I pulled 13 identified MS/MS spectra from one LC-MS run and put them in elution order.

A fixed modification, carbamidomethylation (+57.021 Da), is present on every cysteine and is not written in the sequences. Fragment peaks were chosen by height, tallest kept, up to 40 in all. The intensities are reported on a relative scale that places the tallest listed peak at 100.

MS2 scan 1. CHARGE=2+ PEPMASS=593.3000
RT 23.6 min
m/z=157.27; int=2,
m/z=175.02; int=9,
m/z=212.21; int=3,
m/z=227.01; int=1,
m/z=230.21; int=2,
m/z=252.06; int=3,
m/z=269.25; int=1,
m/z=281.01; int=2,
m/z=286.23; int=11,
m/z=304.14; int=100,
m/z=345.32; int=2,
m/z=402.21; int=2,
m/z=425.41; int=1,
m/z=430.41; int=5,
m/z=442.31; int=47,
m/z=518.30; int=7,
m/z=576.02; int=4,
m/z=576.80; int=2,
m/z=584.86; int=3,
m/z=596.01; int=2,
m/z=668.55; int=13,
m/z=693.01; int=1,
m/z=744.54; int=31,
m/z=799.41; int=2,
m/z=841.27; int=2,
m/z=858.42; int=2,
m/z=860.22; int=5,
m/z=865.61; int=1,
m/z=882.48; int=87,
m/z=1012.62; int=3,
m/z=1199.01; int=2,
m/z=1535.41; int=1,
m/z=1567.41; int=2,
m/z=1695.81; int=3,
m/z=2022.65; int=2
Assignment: AVRDPEVDER
Confidence: high, 99%
Other candidates: n/a
Theoretical neutral mass: 1184.5786 Da; Explained intensity: 85%; Species: Desulfonema limicola
Annotation:
- 304.14: y2
- 882.48: b8
- 442.31: b4
- 744.54: y6
- 668.55: b6
- 286.23: y2-H2O
- 175.02: y1
- 518.30: y4
- 430.41: y7++
- 402.21: y3-NH3

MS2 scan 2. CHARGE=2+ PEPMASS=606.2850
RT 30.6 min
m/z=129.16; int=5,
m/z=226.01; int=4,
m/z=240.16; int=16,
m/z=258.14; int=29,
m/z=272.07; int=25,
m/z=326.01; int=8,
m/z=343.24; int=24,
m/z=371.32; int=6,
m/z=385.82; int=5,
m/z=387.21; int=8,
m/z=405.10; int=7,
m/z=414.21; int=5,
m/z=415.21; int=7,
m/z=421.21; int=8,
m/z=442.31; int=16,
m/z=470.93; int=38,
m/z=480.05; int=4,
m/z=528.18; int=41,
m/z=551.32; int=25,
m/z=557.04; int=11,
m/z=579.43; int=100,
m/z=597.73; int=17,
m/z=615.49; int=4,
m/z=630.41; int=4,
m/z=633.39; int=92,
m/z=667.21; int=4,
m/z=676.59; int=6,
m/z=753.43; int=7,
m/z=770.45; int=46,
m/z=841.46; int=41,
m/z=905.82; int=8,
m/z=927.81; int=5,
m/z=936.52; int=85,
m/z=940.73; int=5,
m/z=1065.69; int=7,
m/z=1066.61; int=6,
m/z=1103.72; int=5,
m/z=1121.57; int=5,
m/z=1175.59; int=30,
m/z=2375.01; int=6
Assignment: VGDVAHPMEEK
Confidence: high, 99%
Other candidates: n/a
Theoretical neutral mass: 1210.5652 Da; Explained intensity: 83%; Species: Desulfonema limicola
Annotation:
- 579.43: b6
- 633.39: y5
- 936.52: b9
- 770.45: y6
- 841.46: y7
- 528.18: y9++
- 470.93: y8++
- 258.14: y2-H2O
- 551.32: a6
- 272.07: b3
- 343.24: a4
- 442.31: b5
- 557.04: y10++
- 421.21: y7++
- 387.21: y3-H2O
- 1065.69: b10
- 405.10: y3
- 753.43: y6-NH3
- 676.59: b7
- 1066.61: b10 13C
- 371.32: b4
- 940.73: y8
- 385.82: y6++
- 615.49: y5-H2O

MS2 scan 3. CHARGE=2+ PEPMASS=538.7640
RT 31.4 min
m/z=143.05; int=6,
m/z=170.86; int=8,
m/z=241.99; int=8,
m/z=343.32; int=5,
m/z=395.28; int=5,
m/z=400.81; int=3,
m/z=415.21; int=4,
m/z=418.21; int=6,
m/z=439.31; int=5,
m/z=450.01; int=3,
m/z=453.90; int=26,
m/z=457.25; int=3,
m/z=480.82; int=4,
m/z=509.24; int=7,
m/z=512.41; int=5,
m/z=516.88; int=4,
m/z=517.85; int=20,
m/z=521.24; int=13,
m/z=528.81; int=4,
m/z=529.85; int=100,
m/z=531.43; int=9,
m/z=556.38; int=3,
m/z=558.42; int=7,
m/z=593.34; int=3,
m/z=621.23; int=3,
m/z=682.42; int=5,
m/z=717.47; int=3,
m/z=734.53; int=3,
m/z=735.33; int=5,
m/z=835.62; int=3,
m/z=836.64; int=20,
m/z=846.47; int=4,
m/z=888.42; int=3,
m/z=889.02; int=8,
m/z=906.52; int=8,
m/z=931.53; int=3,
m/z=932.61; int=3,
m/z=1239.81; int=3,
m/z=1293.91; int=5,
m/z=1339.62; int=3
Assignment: GLATSDHTFK
Confidence: fairly high, 90%
Other candidates: n/a
Theoretical neutral mass: 1075.5298 Da; Explained intensity: 53%; Species: Desulfonema limicola
Annotation:
- 529.85: p-H2O++
- 453.90: y8++
- 170.86: b2
- 906.52: y8
- 418.21: y7++
- 143.05: a2
- 343.32: b4
- 395.28: y3
- 682.42: b7
- 734.53: y6
- 835.62: y7
- 717.47: y6-NH3
- 888.42: y8-H2O

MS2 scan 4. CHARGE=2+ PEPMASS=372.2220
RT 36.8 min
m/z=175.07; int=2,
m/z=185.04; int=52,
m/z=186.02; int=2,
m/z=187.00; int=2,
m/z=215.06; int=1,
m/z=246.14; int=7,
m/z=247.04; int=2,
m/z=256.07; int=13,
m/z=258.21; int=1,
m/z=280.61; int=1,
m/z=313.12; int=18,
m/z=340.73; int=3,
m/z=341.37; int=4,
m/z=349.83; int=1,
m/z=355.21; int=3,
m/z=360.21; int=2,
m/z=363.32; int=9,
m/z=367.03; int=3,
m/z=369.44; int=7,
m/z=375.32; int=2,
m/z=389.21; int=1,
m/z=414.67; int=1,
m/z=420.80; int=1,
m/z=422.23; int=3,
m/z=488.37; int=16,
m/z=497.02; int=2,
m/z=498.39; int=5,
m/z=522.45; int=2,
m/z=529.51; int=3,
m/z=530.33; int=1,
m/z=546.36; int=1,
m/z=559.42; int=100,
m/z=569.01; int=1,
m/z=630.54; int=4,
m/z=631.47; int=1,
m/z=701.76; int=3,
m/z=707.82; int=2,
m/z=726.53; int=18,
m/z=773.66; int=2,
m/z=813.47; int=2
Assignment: LAALEAR
Confidence: high, 99%
Other candidates: n/a
Theoretical neutral mass: 742.4337 Da; Explained intensity: 71%
Annotation:
- 559.42: y5
- 185.04: b2
- 488.37: y4
- 256.07: b3
- 363.32: p-H2O++
- 246.14: y2
- 369.44: b4
- 498.39: b5
- 341.37: a4
- 630.54: y6
- 631.47: y6 13C

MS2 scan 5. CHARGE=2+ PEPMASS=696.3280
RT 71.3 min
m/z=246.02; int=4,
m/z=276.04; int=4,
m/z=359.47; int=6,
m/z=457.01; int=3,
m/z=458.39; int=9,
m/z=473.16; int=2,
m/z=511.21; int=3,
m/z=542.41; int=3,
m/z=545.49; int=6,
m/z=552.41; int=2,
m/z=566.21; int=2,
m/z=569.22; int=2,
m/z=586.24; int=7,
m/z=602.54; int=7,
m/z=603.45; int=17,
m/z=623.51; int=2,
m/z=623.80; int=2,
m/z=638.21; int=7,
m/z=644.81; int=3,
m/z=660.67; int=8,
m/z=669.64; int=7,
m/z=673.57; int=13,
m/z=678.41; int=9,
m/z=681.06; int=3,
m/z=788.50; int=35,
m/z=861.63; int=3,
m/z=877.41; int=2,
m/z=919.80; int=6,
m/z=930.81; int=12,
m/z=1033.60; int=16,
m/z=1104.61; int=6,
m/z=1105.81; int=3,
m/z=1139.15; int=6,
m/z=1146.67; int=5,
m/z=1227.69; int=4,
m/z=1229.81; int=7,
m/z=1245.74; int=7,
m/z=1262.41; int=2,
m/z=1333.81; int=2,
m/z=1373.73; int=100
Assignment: ADTANMDAGSVIVK
Confidence: high, 99%
Other candidates: n/a
Theoretical neutral mass: 1390.6762 Da; Explained intensity: 43%; Species: Desulfonema limicola
Annotation:
- 788.50: y8
- 603.45: y12++
- 1033.60: b11 or y10
- 673.57: y7
- 458.39: y4
- 660.67: y13++
- 602.54: y6
- 586.24: b6-H2O
- 1245.74: b13
- 545.49: y5
- 919.80: y9
- 1104.61: y11
- 1146.67: b12
- 1227.69: b13-H2O
- 1105.81: y11 13C
- 473.16: b5

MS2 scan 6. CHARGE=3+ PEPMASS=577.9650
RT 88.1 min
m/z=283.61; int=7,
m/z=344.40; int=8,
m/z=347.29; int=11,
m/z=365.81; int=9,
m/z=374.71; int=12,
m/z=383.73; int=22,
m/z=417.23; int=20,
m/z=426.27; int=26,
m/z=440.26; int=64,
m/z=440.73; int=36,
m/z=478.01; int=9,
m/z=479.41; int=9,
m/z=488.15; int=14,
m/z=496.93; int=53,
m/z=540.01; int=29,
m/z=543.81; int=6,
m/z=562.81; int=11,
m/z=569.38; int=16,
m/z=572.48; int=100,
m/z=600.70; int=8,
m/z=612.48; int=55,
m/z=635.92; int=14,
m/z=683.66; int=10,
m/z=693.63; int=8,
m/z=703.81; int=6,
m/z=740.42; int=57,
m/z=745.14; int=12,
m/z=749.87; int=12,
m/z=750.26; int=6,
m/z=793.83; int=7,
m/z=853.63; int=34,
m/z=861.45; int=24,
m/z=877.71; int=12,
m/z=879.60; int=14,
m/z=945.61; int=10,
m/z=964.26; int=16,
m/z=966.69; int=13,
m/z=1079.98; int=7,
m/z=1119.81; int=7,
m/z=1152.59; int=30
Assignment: DKGQHSLIIYDDLSK
Confidence: high, 99%
Other candidates: n/a
Theoretical neutral mass: 1730.8839 Da; Explained intensity: 48%; Species: Desulfonema limicola
Annotation:
- 440.26: b8++
- 740.42: y6
- 496.93: b9++
- 853.63: y7
- 540.01: y14+++
- 383.73: b7++
- 569.38: b10-H2O++
- 879.60: b8
- 635.92: b11++
- 966.69: y8
- 745.14: y13++
- 749.87: b13++
- 374.71: b7-H2O++
- 347.29: y3
- 478.01: y12+++
- 693.63: b12++
- 283.61: b5++
- 793.83: b14++

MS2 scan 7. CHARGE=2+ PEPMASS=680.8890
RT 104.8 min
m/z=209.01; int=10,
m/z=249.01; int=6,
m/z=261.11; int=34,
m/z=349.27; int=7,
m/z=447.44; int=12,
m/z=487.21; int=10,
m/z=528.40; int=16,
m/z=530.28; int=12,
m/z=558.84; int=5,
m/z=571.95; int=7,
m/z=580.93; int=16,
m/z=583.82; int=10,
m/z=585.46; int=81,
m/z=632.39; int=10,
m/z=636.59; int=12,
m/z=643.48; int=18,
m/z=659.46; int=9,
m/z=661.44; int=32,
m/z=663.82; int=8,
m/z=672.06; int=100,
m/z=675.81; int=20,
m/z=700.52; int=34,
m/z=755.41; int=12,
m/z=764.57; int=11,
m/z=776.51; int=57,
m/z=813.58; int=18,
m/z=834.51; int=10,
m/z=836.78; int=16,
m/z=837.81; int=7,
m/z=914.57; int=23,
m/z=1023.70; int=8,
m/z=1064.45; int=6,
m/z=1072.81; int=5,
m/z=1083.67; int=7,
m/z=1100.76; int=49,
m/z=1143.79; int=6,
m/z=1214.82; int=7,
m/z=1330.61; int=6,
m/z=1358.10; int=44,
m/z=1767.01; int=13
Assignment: VTFVTIDGPGINK
Confidence: high, 99%
Other candidates: n/a
Theoretical neutral mass: 1359.7398 Da; Explained intensity: 69%; Species: Desulfonema limicola
Annotation:
- 672.06: p-H2O++
- 585.46: y6
- 776.51: b7
- 1100.76: b11
- 700.52: y7
- 261.11: y2
- 661.44: b6
- 914.57: y9
- 813.58: y8
- 643.48: b6-H2O
- 528.40: y5
- 580.93: y11++
- 530.28: b5-H2O
- 447.44: b4
- 571.95: y11-H2O++
- 1214.82: b12
- 1083.67: b11-NH3
- 1143.79: y11-NH3
- 1072.81: a11

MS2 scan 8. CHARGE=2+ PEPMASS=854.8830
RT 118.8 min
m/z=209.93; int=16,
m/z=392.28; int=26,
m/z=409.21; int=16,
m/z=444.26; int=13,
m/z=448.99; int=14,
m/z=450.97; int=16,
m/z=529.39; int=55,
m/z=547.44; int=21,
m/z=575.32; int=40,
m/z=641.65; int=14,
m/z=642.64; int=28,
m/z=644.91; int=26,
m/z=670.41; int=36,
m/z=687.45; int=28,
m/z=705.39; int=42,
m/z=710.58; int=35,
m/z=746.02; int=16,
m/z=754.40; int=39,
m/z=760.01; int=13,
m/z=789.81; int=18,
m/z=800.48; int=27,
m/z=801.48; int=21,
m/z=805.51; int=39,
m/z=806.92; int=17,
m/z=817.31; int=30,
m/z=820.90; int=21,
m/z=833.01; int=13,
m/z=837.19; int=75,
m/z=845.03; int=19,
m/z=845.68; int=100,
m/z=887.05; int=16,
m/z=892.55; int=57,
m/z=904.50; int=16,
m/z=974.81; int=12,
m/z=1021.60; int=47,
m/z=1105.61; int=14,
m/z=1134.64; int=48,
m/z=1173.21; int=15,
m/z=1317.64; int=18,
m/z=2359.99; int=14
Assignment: AMSEGVIESYIHMGGK
Confidence: high, 99%
Other candidates: n/a
Theoretical neutral mass: 1707.7960 Da; Explained intensity: 53%; Species: Desulfonema limicola
Annotation:
- 845.68: p-H2O++
- 892.55: y8
- 529.39: y5
- 1134.64: y10
- 1021.60: y9
- 575.32: b6
- 805.51: y7
- 670.41: b7-H2O
- 710.58: y13++
- 817.31: b8
- 800.48: b8-NH3
- 392.28: y4
- 547.44: a6
- 1317.64: b12
- 904.50: b9

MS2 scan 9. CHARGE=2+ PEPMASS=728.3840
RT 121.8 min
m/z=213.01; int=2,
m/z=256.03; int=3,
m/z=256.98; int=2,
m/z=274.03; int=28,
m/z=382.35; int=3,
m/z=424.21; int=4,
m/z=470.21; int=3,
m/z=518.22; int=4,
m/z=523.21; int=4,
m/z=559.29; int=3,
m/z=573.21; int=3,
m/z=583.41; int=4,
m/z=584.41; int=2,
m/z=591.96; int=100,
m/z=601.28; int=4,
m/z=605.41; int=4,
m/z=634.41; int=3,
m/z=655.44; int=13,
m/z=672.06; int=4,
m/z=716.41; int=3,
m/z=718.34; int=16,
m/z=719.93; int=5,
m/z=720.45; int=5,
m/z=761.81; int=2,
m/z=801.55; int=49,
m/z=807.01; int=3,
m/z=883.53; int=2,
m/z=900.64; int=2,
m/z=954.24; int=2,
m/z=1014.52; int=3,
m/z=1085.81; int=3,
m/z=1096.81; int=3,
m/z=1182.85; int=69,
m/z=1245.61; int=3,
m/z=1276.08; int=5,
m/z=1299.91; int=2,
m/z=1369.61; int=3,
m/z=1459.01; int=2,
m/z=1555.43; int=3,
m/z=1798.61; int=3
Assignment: ICPANVPVSMLVR
Confidence: high, 99%
Other candidates: n/a
Theoretical neutral mass: 1454.7738 Da; Explained intensity: 75%; Species: Desulfonema limicola
Annotation:
- 591.96: y11++
- 1182.85: y11
- 801.55: y7
- 274.03: b2 or y2
- 655.44: b6
- 672.06: y12++
- 518.22: y4
- 424.21: b4-H2O
- 605.41: y5
- 1014.52: y9
- 1085.81: y10
- 900.64: y8
- 883.53: y8-NH3

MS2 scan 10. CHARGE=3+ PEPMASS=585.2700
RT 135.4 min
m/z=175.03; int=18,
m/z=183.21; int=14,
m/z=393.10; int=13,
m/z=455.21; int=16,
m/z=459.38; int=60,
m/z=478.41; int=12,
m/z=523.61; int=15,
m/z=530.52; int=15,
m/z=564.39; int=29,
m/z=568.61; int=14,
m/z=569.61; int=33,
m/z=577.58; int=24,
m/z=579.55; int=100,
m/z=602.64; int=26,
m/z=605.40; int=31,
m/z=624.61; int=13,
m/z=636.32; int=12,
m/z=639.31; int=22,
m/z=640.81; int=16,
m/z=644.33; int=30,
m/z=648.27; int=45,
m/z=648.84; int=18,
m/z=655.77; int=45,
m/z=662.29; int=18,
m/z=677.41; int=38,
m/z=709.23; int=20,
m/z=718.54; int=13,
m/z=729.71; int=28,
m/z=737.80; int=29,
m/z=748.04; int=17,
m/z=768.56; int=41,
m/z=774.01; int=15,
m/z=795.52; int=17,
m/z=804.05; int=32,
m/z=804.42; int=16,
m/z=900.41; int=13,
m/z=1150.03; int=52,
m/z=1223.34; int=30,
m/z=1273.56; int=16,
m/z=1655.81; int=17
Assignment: SMTMEESIEDAAGAALK
Confidence: fairly high, 90%
Other candidates: n/a
Theoretical neutral mass: 1752.7910 Da; Explained intensity: 42%; Species: Desulfonema limicola
Annotation:
- 579.55: p-H2O+++
- 459.38: y5
- 648.27: b12++
- 768.56: y15++
- 804.05: b16++
- 577.58: b10++
- 639.31: b12-H2O++
- 709.23: b6
- 748.04: b15++
- 795.52: b16-H2O++
- 455.21: b8++
- 523.61: y11++
- 530.52: y6
- 568.61: b10-H2O++ or b10-NH3++

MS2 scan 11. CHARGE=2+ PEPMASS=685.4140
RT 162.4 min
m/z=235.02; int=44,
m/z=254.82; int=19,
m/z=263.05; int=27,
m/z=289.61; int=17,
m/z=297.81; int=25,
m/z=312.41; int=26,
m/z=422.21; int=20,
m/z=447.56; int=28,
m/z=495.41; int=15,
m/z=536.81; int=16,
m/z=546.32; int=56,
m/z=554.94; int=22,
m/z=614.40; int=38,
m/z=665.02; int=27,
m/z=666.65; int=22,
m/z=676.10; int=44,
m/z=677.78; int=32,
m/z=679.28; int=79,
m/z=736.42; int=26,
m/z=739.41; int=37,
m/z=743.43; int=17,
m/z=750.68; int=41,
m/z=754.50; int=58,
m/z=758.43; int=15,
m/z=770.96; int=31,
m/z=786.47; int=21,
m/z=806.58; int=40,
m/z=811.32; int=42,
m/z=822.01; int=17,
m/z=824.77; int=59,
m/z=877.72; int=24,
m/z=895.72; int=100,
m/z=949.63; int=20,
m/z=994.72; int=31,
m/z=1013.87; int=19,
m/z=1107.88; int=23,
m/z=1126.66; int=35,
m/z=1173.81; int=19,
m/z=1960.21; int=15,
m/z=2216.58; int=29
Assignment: YVLVAPIWAIPK
Confidence: high, 99%
Other candidates: n/a
Theoretical neutral mass: 1368.8169 Da; Explained intensity: 40%; Species: Desulfonema limicola
Annotation:
- 895.72: y8
- 824.77: y7
- 546.32: b5
- 676.10: p-H2O++
- 235.02: a2
- 614.40: y5
- 1126.66: b10
- 994.72: y9
- 447.56: a4
- 263.05: b2
- 1107.88: y10
- 1013.87: b9

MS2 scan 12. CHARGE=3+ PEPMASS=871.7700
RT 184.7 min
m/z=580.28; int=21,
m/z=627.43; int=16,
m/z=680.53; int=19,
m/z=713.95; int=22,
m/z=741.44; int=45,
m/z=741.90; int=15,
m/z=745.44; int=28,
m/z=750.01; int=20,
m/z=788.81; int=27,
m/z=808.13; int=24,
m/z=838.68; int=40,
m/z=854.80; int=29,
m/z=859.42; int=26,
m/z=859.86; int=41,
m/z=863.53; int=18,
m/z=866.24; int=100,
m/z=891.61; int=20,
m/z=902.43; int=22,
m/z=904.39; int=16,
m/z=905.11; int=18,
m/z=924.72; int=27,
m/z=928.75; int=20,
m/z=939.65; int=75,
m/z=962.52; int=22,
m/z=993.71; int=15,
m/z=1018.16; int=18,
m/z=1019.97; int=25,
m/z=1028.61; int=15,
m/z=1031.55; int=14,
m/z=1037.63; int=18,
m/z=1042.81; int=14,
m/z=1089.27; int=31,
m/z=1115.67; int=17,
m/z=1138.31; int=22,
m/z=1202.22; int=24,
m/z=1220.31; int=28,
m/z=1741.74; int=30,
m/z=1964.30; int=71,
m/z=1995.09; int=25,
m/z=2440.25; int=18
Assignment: ITSGFIASELINNSQVMDLEEFR
Confidence: fairly high, 90%
Other candidates: n/a
Theoretical neutral mass: 2612.2792 Da; Explained intensity: 35%; Species: Desulfonema limicola
Annotation:
- 866.24: p-H2O+++
- 939.65: y7
- 741.44: y12++
- 854.80: y14++
- 1220.31: b22++
- 788.81: b15++
- 1995.09: y17
- 962.52: y16++
- 580.28: y4
- 627.43: y10++

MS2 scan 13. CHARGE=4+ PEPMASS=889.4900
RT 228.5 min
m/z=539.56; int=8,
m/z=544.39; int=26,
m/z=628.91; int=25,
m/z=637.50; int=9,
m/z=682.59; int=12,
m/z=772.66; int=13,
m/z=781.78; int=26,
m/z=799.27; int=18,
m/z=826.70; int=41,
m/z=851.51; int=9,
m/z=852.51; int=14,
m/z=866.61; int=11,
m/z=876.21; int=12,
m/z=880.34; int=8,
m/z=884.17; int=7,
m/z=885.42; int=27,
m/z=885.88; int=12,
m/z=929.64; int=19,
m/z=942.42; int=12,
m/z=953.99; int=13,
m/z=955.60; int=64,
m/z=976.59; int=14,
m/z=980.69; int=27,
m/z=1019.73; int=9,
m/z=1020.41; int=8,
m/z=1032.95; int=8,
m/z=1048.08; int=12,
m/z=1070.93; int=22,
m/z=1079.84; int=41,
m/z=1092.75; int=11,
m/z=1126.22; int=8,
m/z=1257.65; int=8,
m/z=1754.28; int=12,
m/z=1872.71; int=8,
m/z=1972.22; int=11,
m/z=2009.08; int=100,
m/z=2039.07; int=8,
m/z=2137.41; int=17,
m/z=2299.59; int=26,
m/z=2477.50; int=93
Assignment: RADILIVAAGVPELVKPEWIKPGACVIDVGVNR
Confidence: fairly high, 90%
Other candidates: n/a
Theoretical neutral mass: 3553.9807 Da; Explained intensity: 41%; Species: Desulfonema limicola
Annotation:
- 955.60: y17++
- 1079.84: b11
- 980.69: b10
- 885.42: p-H2O++++
- 544.39: y5
- 2299.59: b21
- 781.78: b7
- 628.91: y12++
- 2137.41: y19
- 852.51: b8
- 772.66: y7
- 682.59: b6
- 637.50: y17+++
- 1019.73: y18++

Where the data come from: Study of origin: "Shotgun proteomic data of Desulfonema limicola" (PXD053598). Derived from Desulfonema limicola str. Jadebusen. Cell pellets lysed in urea/thiourea buffer, reduced, alkylated, trypsin in-solution digest; 1 µg peptides on nanoRSLC trap plus 25 cm C18 column, 240-min gradient, captive spray ESI positive, amaZon speed ETD ion trap, top-20 MS/MS. The sample: strain: Jadebusen; material: cells; extract: whole-cell urea/thiourea lysate, tryptic in-solution digest (shotgun). enzyme=trypsin. MS/MS acquired on Bruker Daltonics amaZon series. Expect fragment mass errors of up to 0.5 m/z.